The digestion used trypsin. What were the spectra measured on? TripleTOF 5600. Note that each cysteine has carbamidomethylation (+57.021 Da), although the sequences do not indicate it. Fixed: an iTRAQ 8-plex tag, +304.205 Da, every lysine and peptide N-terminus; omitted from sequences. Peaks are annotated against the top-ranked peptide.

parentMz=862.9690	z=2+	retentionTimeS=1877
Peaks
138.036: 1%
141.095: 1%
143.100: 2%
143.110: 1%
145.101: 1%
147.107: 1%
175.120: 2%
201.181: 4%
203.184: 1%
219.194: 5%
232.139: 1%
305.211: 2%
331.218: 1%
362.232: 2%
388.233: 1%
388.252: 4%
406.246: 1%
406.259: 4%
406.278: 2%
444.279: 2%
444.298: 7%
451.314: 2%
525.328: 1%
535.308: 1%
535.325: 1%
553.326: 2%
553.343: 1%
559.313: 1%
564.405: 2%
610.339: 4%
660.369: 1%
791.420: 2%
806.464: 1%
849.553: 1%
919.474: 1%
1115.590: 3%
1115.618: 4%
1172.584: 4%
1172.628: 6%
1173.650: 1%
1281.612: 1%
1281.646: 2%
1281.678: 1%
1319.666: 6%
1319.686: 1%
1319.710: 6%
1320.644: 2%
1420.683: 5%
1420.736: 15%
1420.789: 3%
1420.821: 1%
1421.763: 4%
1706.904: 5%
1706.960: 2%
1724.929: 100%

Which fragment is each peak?
y1 (175.120), y2 (232.139), y4 (444.298), y5 (559.313), y6 (660.369), y7 (791.420), y8 (919.474), y10 (1115.590), y11 (1172.628), y12 (1319.686), b1 (406.259), b2 (553.326), b3 (610.339), b5 (806.464), b9 (1281.646), b2-H2O (535.325), a2 (525.328), p (1724.929), whole tag (305.211)

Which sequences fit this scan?
#1 TFGPVQMTDIVGR 99%

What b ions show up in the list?
b1, b2, b3, b5 and b9.

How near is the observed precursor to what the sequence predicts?
Referenced to the computed m/z of 862.9690, the error is 0.0 ppm.

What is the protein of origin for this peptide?
Peptidase S26 domain-containing protein (Ahy_A02g009087, A0A445EFV3), residues 184 to 196; number of other genes with the same peptide: 1.